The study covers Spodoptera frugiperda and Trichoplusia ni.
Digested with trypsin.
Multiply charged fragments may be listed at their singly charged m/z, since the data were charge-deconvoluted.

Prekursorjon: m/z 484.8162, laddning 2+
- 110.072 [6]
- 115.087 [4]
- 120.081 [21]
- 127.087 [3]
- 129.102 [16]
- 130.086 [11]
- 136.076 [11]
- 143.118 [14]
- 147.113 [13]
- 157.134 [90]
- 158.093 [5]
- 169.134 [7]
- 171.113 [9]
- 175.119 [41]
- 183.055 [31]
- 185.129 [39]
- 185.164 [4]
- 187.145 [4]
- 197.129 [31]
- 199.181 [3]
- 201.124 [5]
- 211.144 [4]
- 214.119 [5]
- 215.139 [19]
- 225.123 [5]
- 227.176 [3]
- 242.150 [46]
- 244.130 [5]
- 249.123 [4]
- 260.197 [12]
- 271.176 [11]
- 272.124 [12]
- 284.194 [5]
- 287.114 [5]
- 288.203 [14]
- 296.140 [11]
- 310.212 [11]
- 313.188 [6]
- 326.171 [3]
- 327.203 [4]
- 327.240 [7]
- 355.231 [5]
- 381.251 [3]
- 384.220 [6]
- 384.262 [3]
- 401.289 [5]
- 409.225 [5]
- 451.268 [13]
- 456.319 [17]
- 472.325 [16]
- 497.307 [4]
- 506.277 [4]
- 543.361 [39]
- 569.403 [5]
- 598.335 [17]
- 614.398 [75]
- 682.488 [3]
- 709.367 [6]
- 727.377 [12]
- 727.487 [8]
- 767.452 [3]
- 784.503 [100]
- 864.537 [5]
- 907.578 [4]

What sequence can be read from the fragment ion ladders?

The 2+ precursor at m/z 484.8162 corresponds to a neutral mass of 967.618 Da.

Series: y; read from: C-terminus; start: water plus a proton (19.018):
y1 175.119: +156.101 = R
y2 288.203: +113.084 = L/I
y3 401.289: +113.086 = L/I
y4 472.325: +71.036 = A
y5 543.361: +71.036 = A
y6 614.398: +71.037 = A
y7 727.487: +113.089 = L/I
y8 784.503: +57.016 = G
Remainder from the last y ion to MH+: 184.12 = a gap consistent with A + L/I

Beginning at a proton (1.007), read the b ions from the N-terminus:
b2 185.129: +184.122 = a gap consistent with A + L/I
b3 242.150: +57.021 = G
b4 355.231: +113.081 = L/I
b6 497.307: +142.076 = a gap consistent with A + A

What the steps support is (184.122 Da)GLAAALLR; they leave the rest open. Any L could be I.

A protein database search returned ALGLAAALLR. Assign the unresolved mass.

184.122 = AL (calculated 184.121)
Total: 967.618 Da calculated, 967.618 Da from the precursor.

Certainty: 99%
Fragment ions: 143.118 (int(LG-CO)), 157.134 (a2), 158.093 (y1-NH3), 171.113 (int(LG)), 175.119 (y1), 185.129 (b2), 199.181 (int(LL-CO)), 214.119 (int(AAA)), 227.176 (int(LL)), 242.150 (b3), 271.176 (y2-NH3), 284.194 (int(LGL)), 288.203 (y2), 313.188 (int(GLAA)), 327.203 (int(LAAA)), 327.240 (a4), 355.231 (b4), 384.262 (y3-NH3), 401.289 (y3), 472.325 (y4), 497.307 (b6), 543.361 (y5), 614.398 (y6), 727.487 (y7), 784.503 (y8)